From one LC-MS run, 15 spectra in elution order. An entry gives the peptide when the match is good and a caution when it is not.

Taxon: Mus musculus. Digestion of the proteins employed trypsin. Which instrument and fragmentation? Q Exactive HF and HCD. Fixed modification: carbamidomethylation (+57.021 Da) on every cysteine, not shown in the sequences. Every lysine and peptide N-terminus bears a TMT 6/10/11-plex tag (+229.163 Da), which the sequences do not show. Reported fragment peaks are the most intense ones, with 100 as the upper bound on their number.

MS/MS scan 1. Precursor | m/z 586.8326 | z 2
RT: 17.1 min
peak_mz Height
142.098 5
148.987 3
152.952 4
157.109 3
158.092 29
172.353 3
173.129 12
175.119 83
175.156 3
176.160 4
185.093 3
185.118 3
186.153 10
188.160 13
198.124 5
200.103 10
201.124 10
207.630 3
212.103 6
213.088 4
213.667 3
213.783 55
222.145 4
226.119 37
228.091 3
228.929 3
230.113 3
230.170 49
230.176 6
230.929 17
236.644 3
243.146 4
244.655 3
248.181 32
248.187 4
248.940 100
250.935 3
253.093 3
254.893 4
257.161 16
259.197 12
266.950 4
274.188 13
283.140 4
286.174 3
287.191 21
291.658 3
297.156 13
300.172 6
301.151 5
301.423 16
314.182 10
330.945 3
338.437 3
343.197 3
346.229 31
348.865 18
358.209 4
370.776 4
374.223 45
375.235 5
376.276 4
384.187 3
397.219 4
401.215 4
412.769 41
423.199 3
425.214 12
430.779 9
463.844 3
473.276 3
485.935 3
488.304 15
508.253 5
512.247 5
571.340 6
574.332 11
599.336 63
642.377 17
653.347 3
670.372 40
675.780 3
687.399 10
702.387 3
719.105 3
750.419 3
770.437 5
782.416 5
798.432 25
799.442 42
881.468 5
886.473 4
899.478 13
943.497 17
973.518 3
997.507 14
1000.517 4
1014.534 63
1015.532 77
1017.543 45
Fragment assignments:
y1	175.119
y2	274.188
y3	375.235
y5	574.332
y6	702.387
y7	799.442
y8	886.473
b1	287.191
b2	374.223
b4	599.336
b5	670.372
b6	798.432
b7	899.478
y1-18	157.109
y1-17	158.092
y2-17	257.161
y3-17	358.209
y4-18^2	243.146
y7-17	782.416
b5-17	653.347
b7-18	881.468
a1	259.197
a2	346.229
a4	571.340
a5	642.377
a6	770.437
internal-AQT-18	283.140
internal-PQA	297.156
internal-AQT	301.151
internal-SPQA	384.187
internal-PQAQ	425.214
intact tag	230.170
Possible peptides: {"GSPQAQTVR": 0.99}
Explained intensity: 43%
Cleavages seen: 8 of 8
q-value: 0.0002
Source protein: Potassium voltage-gated channel subfamily KQT member 2 (Kcnq2, Q9Z351)

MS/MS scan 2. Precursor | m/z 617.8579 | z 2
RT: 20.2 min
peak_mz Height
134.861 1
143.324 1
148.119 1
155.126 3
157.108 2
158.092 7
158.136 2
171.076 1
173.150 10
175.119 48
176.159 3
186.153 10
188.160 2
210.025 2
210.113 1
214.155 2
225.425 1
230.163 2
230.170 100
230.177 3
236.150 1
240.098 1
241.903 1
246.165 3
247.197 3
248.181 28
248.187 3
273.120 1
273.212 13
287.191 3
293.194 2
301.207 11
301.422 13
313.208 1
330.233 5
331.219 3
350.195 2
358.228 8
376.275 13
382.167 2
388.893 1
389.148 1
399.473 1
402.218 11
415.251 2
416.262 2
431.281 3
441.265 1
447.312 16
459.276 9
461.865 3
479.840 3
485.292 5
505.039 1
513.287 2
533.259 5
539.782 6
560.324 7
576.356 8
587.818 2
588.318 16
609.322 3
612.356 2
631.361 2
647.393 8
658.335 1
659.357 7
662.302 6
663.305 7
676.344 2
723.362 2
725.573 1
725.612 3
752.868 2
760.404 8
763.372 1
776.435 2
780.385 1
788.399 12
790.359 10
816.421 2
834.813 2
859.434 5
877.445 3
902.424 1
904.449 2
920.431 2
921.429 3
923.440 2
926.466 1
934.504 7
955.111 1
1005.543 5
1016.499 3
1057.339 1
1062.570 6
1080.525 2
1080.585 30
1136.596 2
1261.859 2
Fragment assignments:
y1	376.275
y2	447.312
y3	576.356
y4	647.393
y5	776.435
y7	934.504
b1	301.207
b2	358.228
b3	459.276
b4	588.318
b5	659.357
b6	788.399
b7	859.434
b3-18	441.265
a1	273.212
a2	330.233
a3	431.281
a4	560.324
a5	631.361
a6	760.404
intact tag	230.170
Possible peptides: {"AGTEAEAK": 0.99}
Explained intensity: 45%
Cleavages seen: 7 of 7
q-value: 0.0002
Source protein: Periaxin (Prx, O55103)

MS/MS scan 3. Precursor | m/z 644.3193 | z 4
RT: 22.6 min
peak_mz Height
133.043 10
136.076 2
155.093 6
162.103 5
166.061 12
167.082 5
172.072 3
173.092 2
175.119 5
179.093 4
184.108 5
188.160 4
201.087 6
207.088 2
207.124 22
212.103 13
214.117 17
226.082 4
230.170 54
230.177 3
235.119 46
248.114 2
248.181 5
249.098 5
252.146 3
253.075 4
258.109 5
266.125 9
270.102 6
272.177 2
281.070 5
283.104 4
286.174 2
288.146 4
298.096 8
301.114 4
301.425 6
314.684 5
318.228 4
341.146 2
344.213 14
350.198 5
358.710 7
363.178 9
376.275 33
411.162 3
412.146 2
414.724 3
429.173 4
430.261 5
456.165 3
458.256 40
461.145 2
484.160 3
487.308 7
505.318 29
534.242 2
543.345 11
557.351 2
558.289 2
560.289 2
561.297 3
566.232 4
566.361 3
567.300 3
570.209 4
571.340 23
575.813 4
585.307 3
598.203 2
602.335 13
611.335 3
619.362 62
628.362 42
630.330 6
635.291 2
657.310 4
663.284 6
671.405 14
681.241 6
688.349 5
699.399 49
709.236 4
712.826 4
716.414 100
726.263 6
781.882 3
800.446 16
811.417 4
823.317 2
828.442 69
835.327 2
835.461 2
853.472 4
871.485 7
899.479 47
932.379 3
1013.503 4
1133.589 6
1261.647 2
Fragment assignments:
y1	376.275
y2	505.318
y3	619.362
y4	716.414
y4^2	358.710
y5	853.472
y6	1013.503
y9^2	657.310
b1	344.213
b2	458.256
b3	571.340
b4	628.362
b5	699.399
b6	828.442
b7	899.479
b9	1133.589
b9^2	567.300
b10	1261.647
b11^2	688.349
y2-18	487.308
y3-17	602.335
y4-17^2	350.198
y5-18	835.461
y10-17^2	712.826
b4-17	611.335
b6-17	811.417
b9-18^2	558.289
a2	430.261
a3	543.345
a5	671.405
a6	800.446
a7	871.485
internal-NG	172.072
internal-AE-28	173.092
internal-PN-28	184.108
internal-AE	201.087
internal-PH-28	207.124
internal-PN	212.103
internal-PH	235.119
internal-GAE	258.109
internal-HQ	266.125
internal-CH-28	270.102
internal-NGE-18	283.104
internal-CH	298.096
internal-NGE	301.114
internal-PNE	341.146
internal-PHQ	363.178
internal-QNGE	429.173
internal-NGEC	461.145
internal-GECH	484.160
internal-PHQNG	534.242
internal-PHQNGE	663.284
Imm-C(cam)	133.043
intact tag	230.170
Possible peptides: {"NNLGAEAPHQNGECHPNEK": 0.99}
Explained intensity: 82%
Cleavages seen: 16 of 18
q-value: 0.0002
Source protein: Heat shock protein 105 kDa (Hsph1, Q61699)

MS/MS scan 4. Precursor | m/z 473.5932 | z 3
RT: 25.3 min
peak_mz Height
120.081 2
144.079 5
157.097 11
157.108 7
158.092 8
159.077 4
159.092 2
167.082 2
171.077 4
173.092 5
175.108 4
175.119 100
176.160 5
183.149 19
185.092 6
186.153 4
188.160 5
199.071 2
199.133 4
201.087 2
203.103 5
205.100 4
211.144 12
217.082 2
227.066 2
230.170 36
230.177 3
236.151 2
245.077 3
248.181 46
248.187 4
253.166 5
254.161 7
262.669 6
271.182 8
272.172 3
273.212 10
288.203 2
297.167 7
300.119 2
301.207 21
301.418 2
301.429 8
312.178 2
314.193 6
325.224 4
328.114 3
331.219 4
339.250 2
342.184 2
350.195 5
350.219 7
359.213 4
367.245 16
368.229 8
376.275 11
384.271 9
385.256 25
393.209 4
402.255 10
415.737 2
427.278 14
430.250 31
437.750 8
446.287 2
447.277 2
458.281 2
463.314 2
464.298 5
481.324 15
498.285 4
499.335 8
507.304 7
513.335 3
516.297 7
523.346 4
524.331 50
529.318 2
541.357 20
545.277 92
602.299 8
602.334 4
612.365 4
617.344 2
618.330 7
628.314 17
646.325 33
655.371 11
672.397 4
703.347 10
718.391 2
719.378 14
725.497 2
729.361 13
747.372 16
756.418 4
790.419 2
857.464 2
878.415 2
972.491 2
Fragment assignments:
y1	175.119
y2	331.219
y4	541.357
y4^2	271.182
y5	672.397
y7^2	437.750
b1	301.207
b2	430.250
b3	545.277
b4	646.325
b5	747.372
b6	878.415
y1-18	157.108
y1-17	158.092
y2-17	314.193
y3-17	427.278
y4-18	523.346
y4-17	524.331
y4-17^2	262.669
y5-17	655.371
y6-17	756.418
y7-17	857.464
y8-17	972.491
b4-18	628.314
b5-18	729.361
a1	273.212
a2	402.255
a4	618.330
a5	719.378
internal-TT-28	175.108
internal-PI-28	183.149
internal-TT-18	185.092
internal-DT-18	199.071
internal-TT	203.103
internal-PI	211.144
internal-DT	217.082
internal-ED-18	227.066
internal-ED	245.077
internal-MPI	342.184
internal-PIR	367.245
internal-MPIR	498.285
intact tag	230.170
Possible peptides: {"AEDTTMPIRR": 0.99}
Explained intensity: 66%
Cleavages seen: 8 of 9
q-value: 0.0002
Source protein: Heterochromatin protein 1-binding protein 3 (Hp1bp3, Q3TEA8)

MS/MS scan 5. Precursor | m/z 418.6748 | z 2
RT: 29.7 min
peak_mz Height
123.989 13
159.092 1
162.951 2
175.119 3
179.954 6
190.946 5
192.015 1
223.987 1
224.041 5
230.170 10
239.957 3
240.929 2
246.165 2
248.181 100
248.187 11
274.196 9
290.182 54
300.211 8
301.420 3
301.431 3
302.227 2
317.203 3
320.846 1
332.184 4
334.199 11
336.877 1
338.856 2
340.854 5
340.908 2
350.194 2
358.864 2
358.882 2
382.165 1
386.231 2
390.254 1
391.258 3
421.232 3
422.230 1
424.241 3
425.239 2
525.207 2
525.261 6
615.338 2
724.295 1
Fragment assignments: no ion series assigned
Possible peptides: no peptide assigned

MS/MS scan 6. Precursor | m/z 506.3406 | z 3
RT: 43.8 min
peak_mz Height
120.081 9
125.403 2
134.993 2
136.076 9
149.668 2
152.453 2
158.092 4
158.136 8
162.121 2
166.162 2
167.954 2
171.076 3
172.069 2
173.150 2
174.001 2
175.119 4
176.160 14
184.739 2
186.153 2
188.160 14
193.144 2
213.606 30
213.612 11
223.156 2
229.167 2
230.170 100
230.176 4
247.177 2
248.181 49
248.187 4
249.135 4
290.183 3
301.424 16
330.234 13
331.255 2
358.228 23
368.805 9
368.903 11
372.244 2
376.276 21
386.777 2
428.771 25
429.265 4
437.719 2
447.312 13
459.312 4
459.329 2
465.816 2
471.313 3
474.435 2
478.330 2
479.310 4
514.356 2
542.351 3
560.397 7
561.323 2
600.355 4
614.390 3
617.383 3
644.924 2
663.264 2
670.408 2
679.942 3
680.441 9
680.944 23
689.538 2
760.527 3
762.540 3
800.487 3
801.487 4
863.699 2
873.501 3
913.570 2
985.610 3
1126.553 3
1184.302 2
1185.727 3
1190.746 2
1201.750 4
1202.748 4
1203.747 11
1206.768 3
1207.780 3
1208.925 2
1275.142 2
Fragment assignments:
y1	376.276
y2	447.312
y3	560.397
y4^2	459.329
b1	358.228
b2	471.313
b3	600.355
b4^2	479.310
a1	330.234
intact tag	230.170
Possible peptides: {"QLEKLAK": 0.90}
Explained intensity: 32%
Cleavages seen: 6 of 6
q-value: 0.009
Source protein: Charged multivesicular body protein 1a (Chmp1a, Q921W0)

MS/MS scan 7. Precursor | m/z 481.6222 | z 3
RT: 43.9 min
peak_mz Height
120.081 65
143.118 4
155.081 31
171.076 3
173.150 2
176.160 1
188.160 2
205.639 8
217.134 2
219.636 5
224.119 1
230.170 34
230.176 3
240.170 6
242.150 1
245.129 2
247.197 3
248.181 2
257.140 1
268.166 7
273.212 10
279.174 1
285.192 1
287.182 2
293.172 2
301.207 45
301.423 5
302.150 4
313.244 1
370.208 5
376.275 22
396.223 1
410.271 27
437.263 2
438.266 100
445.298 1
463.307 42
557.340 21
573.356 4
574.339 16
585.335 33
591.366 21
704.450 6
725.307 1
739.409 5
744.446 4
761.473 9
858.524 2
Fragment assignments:
y1	376.275
y2	463.307
y3	591.366
y4	704.450
y5	761.473
y6	858.524
b1	301.207
b2	438.266
b2^2	219.636
b3	585.335
b3^2	293.172
b5	739.409
b5^2	370.208
y2-18	445.298
y3-18	573.356
y3-17	574.339
y3-18^2	287.182
y5-17	744.446
a1	273.212
a2	410.271
a3	557.340
internal-PG	155.081
internal-FP-28	217.134
internal-LQ	242.150
internal-FP	245.129
internal-PGL	268.166
internal-FPG	302.150
internal-PGLQ	396.223
Imm-F	120.081
intact tag	230.170
Possible peptides: {"AHFPGLQSK": 0.99}
Explained intensity: 92%
Cleavages seen: 8 of 8
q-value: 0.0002
Source protein: SRC kinase signaling inhibitor 1 (Srcin1, Q9QWI6)

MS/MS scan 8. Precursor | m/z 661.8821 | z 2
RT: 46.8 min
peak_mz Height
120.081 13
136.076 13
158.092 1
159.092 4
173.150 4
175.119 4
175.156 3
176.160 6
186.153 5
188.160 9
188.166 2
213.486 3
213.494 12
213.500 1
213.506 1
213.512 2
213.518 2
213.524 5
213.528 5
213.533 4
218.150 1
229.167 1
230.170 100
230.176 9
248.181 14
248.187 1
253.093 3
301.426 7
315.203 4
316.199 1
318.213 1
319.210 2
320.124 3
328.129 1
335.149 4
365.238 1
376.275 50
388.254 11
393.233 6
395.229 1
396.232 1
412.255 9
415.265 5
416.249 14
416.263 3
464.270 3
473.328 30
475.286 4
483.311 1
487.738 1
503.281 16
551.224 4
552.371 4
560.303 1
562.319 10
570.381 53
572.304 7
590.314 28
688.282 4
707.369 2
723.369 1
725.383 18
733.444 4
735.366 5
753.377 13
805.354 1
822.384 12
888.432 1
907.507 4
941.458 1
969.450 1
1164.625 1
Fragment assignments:
y1	376.275
y2	473.328
y3	570.381
y4	733.444
y6	907.507
b1	416.249
b2	503.281
b3	590.314
b4	753.377
y3-18	552.371
b3-18	572.304
b4-18	735.366
a1	388.254
a2	475.286
a3	562.319
a4	725.383
Imm-Y	136.076
Imm-W	159.092
intact tag	230.170
Possible peptides: {"WSSYPPK": 0.99}
Explained intensity: 66%
Cleavages seen: 6 of 6
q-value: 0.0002

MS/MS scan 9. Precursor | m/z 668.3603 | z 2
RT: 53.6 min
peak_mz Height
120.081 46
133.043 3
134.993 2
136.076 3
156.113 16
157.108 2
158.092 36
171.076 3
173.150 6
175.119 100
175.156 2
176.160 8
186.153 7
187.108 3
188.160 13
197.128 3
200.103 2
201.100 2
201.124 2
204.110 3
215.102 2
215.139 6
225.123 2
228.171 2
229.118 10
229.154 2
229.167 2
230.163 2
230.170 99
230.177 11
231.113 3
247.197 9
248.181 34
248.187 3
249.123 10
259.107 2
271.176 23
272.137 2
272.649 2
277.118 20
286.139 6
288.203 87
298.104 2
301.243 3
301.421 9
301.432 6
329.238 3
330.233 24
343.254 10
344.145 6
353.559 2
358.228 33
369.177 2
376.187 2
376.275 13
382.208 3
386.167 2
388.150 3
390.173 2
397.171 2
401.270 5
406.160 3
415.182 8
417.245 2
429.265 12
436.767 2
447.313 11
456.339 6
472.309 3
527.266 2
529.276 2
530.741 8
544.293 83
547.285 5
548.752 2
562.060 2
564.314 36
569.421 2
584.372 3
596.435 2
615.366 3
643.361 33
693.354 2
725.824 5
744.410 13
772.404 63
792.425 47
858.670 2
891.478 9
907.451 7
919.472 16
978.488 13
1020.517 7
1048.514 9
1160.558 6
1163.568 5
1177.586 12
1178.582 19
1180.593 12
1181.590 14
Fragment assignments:
y1	175.119
y2	288.203
y3	417.245
y4	564.314
y5	693.354
y6	792.425
y7	907.451
y8	978.488
b1	358.228
b2	429.265
b3	544.293
b4	643.361
b5	772.404
b6	919.472
b7	1048.514
y1-18	157.108
y1-17	158.092
y2-17	271.176
y4-17	547.285
b3-17	527.266
a1	330.233
a2	401.270
a4	615.366
a5	744.410
a6	891.478
a7	1020.517
internal-DV-28	187.108
internal-VE-28	201.124
internal-DV	215.102
internal-VE	229.118
internal-EF-28	249.123
internal-EF-18	259.107
internal-EF	277.118
internal-ADV	286.139
internal-DVE	344.145
internal-VEF	376.187
internal-EFE-18	388.150
internal-EFE	406.160
internal-ADVE	415.182
Imm-F	120.081
intact tag	230.170
Possible peptides: {"QADVEFELR": 0.99}
Explained intensity: 73%
Cleavages seen: 8 of 8
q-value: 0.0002
Source protein: MICAL-like protein 1 (Micall1, Q8BGT6)

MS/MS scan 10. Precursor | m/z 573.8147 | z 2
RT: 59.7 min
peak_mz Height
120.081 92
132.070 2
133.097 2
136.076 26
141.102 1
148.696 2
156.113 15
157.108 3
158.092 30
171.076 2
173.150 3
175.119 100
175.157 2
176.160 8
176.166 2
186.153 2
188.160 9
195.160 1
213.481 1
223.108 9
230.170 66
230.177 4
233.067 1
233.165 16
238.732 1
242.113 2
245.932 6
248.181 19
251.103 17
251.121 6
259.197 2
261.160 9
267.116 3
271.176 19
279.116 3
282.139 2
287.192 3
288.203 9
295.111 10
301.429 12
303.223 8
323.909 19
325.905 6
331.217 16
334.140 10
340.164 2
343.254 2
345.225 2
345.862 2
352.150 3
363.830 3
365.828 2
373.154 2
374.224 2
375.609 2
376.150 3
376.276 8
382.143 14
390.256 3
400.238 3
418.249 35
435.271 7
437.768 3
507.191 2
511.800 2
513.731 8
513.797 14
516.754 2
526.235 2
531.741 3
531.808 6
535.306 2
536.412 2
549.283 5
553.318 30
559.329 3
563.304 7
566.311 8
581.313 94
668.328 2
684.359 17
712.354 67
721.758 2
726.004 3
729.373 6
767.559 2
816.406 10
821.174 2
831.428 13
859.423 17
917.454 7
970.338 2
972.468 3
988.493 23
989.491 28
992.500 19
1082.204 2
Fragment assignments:
y1	175.119
y2	288.203
y3	435.271
y4	566.311
y5	729.373
y6	816.406
b1	331.217
b2	418.249
b3	581.313
b4	712.354
b5	859.423
y1-18	157.108
y1-17	158.092
y2-17	271.176
y4-17	549.283
b2-18	400.238
b3-18	563.304
a1	303.223
a2	390.256
a3	553.318
a4	684.359
a5	831.428
internal-SY-28	223.108
internal-FL-28	233.165
internal-SY	251.103
internal-MF-28	251.121
internal-FL	261.160
internal-YM-28	267.116
internal-MF	279.116
internal-YM	295.111
internal-SYM	382.143
Imm-F	120.081
Imm-Y	136.076
intact tag	230.170
Possible peptides: {"TSYMFLR": 0.99}
Explained intensity: 72%
Cleavages seen: 6 of 6
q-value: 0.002
Source protein: [Pyruvate dehydrogenase (acetyl-transferring)] kinase isozyme 3, mitochondrial (Pdk3, Q922H2)

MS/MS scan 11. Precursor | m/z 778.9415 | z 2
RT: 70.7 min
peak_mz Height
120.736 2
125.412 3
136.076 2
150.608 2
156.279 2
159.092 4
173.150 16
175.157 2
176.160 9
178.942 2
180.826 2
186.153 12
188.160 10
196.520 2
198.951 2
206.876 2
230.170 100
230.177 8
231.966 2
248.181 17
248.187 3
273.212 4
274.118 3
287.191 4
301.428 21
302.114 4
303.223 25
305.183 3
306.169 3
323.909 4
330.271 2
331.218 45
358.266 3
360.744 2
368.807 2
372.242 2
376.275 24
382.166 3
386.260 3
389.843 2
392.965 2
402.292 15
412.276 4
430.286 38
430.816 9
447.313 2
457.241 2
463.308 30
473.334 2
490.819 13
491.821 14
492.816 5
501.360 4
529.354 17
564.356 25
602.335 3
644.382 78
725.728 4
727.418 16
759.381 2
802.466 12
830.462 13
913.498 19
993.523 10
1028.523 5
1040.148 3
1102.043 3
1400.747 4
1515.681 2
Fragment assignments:
y1	376.275
y2	463.308
y3	564.356
y4	727.418
y5	913.498
y6	1028.523
b1	331.218
b2	430.286
b3	529.354
b4	644.382
b5	830.462
b6	993.523
y1-18	358.266
b2-18	412.276
a1	303.223
a2	402.292
a3	501.360
a5	802.466
internal-DW-28	274.118
internal-DW	302.114
Imm-Y	136.076
Imm-W	159.092
intact tag	230.170
Possible peptides: {"TVVDWYTSK": 0.99}
Explained intensity: 69%
Cleavages seen: 8 of 8
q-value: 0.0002
Source protein: Sacsin (Sacs, Q9JLC8)

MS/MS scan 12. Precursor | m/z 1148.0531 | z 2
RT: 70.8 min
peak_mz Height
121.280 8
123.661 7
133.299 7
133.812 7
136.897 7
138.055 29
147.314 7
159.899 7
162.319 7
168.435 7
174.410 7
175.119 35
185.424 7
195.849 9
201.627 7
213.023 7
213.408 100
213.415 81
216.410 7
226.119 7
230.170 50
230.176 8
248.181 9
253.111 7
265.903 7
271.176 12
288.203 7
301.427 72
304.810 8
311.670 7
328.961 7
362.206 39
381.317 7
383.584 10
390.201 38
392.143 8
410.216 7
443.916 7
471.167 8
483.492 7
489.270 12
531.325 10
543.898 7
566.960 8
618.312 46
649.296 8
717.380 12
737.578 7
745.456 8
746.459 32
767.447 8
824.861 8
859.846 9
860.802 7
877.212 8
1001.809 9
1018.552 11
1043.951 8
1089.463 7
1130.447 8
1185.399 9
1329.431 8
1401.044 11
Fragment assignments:
y1	175.119
y2	288.203
y5	531.325
y7	745.456
y10	1018.552
b1	390.201
b2	489.270
b3	618.312
b4	717.380
y2-17	271.176
a1	362.206
intact tag	230.170
Possible peptides: {"CVEVSDDQDTGDTLGSVLR": 0.99}
Explained intensity: 30%
Cleavages seen: 9 of 18
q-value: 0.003
Source protein: Ubiquitin-protein ligase E3B (Ube3b, Q9ES34)

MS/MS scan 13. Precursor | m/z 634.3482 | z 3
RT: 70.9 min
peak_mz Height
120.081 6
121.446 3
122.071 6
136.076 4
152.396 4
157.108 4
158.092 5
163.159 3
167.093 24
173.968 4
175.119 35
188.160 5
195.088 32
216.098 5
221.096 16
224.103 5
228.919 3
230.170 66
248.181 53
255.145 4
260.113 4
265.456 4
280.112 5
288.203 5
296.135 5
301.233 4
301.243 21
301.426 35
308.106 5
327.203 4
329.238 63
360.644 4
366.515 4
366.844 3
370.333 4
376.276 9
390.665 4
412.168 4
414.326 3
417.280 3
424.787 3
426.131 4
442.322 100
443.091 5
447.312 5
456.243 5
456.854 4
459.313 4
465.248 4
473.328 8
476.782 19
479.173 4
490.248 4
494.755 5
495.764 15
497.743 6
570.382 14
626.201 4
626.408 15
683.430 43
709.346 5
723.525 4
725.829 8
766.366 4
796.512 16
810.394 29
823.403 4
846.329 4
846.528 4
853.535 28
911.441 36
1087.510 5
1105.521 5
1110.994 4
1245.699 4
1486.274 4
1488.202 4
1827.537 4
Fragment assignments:
y1	175.119
y2	288.203
y5	709.346
y6	810.394
y7	911.441
y9	1105.521
b1	329.238
b2	442.322
b4	626.408
b5	683.430
b6	796.512
b7	853.535
y1-18	157.108
y1-17	158.092
y9-18	1087.510
a1	301.243
a2	414.326
internal-GH-28	167.093
internal-GH	195.088
internal-TN	216.098
internal-CF-28	280.112
internal-GHT	296.135
internal-CF	308.106
Imm-F	120.081
intact tag	230.170
Possible peptides: {"VLPSGIGHTTNCFLR": 0.99}
Explained intensity: 61%
Cleavages seen: 11 of 14
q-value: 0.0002
Source protein: Mitofusin-2 (Mfn2, Q80U63)

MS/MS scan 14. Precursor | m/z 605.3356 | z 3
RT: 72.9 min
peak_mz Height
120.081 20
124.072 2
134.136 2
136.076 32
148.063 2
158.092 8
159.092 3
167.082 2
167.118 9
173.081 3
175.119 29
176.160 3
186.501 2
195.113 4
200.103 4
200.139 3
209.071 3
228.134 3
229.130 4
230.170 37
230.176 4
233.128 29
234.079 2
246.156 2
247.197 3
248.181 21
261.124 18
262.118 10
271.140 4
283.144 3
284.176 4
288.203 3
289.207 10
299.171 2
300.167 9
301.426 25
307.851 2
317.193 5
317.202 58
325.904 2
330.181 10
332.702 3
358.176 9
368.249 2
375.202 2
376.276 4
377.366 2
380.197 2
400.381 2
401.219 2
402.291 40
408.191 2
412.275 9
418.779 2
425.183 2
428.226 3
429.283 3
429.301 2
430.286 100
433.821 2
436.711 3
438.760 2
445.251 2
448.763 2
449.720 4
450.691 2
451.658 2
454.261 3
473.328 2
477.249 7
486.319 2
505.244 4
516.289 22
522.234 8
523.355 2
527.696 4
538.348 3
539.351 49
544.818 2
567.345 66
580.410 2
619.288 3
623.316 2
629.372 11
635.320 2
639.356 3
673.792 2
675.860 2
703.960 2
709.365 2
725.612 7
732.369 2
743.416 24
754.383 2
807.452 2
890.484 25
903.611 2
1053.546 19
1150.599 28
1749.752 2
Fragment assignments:
y1	175.119
y2	246.156
y3	317.193
y4	445.251
y5	516.289
y6	629.372
y7	743.416
y8	890.484
y9	1053.546
y10	1150.599
b1	317.202
b2	430.286
b3	567.345
b3^2	284.176
b4^2	332.702
y1-17	158.092
y2-17	229.130
y3-17	300.167
y4-17	428.226
b2-18	412.275
a1	289.207
a2	402.291
a3	539.351
internal-PP-28	167.118
internal-PP	195.113
internal-AQ	200.103
internal-NL-28	200.139
internal-NL	228.134
internal-PY-28	233.128
internal-PY	261.124
internal-FN	262.118
internal-AQA	271.140
internal-NLA	299.171
internal-PPY	358.176
internal-FNL	375.202
internal-PYF	408.191
internal-YFN	425.183
internal-PPYF	505.244
internal-PYFN	522.234
internal-PPYFN	619.288
internal-PYFNL	635.320
internal-PPYFNL	732.369
Imm-F	120.081
Imm-Y	136.076
intact tag	230.170
Possible peptides: {"SLHPPYFNLAQAAR": 0.99}
Explained intensity: 80%
Cleavages seen: 13 of 13
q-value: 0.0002
Source protein: Laminin subunit alpha-3 (Lama3, Q61789)

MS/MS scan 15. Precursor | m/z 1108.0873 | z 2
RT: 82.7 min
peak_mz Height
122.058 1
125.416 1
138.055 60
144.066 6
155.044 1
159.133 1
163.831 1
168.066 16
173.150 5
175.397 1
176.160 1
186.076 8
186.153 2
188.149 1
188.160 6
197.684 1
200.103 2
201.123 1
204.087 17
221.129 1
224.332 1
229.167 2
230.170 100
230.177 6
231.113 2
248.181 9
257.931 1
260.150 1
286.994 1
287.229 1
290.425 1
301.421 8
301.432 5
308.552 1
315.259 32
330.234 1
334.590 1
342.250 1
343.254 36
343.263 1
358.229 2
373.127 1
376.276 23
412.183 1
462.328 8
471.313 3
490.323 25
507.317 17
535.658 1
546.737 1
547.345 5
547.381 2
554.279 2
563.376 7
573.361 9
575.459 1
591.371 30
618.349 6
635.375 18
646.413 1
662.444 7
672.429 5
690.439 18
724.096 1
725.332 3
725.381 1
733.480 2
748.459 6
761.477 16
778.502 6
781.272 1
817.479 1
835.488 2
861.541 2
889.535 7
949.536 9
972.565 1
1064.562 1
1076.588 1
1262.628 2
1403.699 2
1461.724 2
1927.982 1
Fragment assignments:
y1	376.276
y2	507.317
y3	635.375
y4	748.459
y5	835.488
y6	949.536
y7	1064.562
b1	343.254
b2	490.323
b3	591.371
b4	690.439
b5	761.477
b6	889.535
y3-17	618.349
y5-18	817.479
y9-64	1262.628
y11-64	1461.724
b3-18	573.361
b4-18	672.429
b11-64	1403.699
a1	315.259
a2	462.328
a3	563.376
a4	662.444
a5	733.480
a6	861.541
internal-AQ	200.103
internal-TV	201.123
intact tag	230.170
Possible peptides: {"IFTVAQM(ox)DDNSIQMK": 0.90}
Explained intensity: 65%
Cleavages seen: 13 of 14
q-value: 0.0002